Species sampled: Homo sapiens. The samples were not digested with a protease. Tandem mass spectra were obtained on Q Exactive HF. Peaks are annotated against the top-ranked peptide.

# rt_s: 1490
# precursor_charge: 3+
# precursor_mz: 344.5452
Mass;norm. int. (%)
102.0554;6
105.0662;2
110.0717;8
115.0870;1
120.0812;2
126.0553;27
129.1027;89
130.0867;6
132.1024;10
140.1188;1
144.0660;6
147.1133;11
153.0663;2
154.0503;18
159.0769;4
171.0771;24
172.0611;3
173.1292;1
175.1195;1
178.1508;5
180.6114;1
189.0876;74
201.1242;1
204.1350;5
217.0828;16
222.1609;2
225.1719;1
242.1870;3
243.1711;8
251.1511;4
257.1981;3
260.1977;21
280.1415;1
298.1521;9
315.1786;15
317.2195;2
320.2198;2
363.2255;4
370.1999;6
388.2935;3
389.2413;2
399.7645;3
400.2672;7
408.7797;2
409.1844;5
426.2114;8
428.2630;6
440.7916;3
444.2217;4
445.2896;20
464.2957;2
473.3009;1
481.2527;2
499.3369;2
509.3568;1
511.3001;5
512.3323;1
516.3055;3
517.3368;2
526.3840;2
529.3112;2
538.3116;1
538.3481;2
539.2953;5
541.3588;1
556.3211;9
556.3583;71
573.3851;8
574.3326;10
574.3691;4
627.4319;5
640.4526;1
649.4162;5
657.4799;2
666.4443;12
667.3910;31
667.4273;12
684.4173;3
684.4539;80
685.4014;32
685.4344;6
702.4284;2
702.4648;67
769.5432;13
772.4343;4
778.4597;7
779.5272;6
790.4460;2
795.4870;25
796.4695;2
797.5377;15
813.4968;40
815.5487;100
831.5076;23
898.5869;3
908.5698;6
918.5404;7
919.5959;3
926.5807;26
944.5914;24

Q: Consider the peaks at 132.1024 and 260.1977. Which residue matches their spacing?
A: They sit 128.0953 apart, and that matches lysine (K) (residue mass 128.0950).

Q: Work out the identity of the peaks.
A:
m/z 102.06: immonium E
m/z 132.10: y1
m/z 189.09: a2
m/z 217.08: b2
m/z 242.19: y2-H2O
m/z 243.17: y2-NH3
m/z 260.20: y2
m/z 315.18: internal-GTR
m/z 388.29: y3
m/z 399.76: y7-NH3++
m/z 428.26: internal-GTRI
m/z 444.22: internal-EGTR
m/z 499.34: internal-TRIK
m/z 526.38: internal-RIKK
m/z 640.45: y5-NH3
m/z 657.48: y5
m/z 772.43: b7
m/z 797.54: y7-H2O
m/z 815.55: y7
m/z 926.58: y8-H2O
m/z 944.59: y8

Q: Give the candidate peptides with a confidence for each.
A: SEGTRIKKI - confident

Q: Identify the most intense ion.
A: The ion y7 gives the peak at m/z 815.5487; it corresponds to the last 7 residues (GTRIKKI), charge 1+.

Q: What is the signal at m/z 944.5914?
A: m/z 944.5914, ion y8, the last 8 residues (EGTRIKKI), charge 1+.

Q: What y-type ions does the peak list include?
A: y1, y2, y3, y5, y7 and y8.

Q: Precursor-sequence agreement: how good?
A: The deviation from the calculated m/z of 344.5451 is +0.3 ppm.